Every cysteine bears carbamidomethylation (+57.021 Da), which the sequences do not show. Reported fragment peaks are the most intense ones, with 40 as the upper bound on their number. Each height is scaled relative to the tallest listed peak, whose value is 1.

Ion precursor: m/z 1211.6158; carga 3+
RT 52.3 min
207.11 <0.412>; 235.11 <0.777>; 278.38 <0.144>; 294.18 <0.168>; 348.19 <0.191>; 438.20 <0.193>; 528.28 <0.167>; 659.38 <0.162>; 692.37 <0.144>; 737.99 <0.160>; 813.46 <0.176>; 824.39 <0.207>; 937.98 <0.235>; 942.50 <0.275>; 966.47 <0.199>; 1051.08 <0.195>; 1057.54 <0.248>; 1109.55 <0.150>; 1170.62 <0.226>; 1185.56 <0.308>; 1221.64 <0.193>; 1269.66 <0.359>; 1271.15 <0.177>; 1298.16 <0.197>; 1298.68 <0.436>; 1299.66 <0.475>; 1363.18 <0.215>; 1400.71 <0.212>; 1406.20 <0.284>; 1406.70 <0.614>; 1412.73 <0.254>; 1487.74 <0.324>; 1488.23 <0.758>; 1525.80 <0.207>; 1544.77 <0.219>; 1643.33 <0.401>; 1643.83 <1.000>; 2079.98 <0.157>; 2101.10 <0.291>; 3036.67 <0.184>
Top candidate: AYLPTLYSEGPPGADPEHVLLIEIDEGRNPILGS (prob. 90%)
Modifications: none; Monoisotopic mass: 3631.8410 Da; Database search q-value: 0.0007; Order not shown by the fragments: A1-Y2, P4-L6, S8-E9, P11-D15, P16-L20, G27-S34
Peak identities: 207.11 = a2, 235.11 = b2, 348.19 = b3, 438.20 = PPGAD internal, 528.28 = b5-H2O, 659.38 = b6, 813.46 = y8, 942.50 = y9, 1051.08 = y19 2+, 1057.54 = y10, 1170.62 = y11, 1269.66 = y24 2+, 1298.16 = y25 2+, 1299.66 = y12, 1406.20 = y27 2+, 1406.70 = y27 2+ M+1, 1412.73 = y13, 1487.74 = y28 2+, 1488.23 = y28 2+ M+1, 1525.80 = y14, 1643.33 = y31 2+, 1643.83 = y31 2+ M+1, 2101.10 = y19

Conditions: Sample species: Nicotiana benthamiana. Sample conditions: material: leaf; treatment: biotin labelling; time: 30 min; extract: streptavidin enrichment of biotinylated proteins. The peptides result from digestion with trypsin. The instrument in this experiment was Q Exactive; ions were fragmented by HCD.